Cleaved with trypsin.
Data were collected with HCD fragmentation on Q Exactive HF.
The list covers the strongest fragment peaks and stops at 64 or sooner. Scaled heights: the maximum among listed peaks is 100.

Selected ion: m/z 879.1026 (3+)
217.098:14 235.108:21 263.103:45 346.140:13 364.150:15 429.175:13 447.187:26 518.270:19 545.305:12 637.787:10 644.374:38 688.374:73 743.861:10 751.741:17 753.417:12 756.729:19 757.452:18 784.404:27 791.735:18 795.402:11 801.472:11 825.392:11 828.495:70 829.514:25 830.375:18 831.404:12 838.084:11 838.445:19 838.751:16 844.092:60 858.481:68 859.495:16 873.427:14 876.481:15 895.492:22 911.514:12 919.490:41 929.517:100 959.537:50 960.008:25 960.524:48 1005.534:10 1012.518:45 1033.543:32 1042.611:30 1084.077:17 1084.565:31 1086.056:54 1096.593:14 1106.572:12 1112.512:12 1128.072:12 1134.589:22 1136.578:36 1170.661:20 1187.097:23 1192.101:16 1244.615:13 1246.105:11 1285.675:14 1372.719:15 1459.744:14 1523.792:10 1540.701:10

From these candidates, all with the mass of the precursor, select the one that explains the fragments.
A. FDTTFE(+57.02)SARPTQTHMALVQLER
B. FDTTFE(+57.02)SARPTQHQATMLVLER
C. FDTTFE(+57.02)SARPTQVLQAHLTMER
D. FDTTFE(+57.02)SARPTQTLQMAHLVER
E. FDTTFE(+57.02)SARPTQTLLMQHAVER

Select A (FDTTFE(+57.02)SARPTQTHMALVQLER).

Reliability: 90%
What each peak is: a2 (235.108) | b2 (263.103) | b3-H2O (346.140) | b3 (364.150) | b4-H2O (447.187) | y4 (545.305) | y5 (644.374) | y6 (757.452) | y20^3 (791.735) | y7 (828.495) | b14-NH3^2 (830.375) | precursor-NH3^3 (873.427) | y16^2 (919.490) | y8 (959.537) | y17^2 (1012.518) | y18^2 (1086.056) | y9 (1096.593) | b9 (1112.512) | y19-NH3^2 (1128.072) | y19^2 (1136.578) | y20^2 (1187.097) | y21^2 (1244.615) | y13 (1523.792)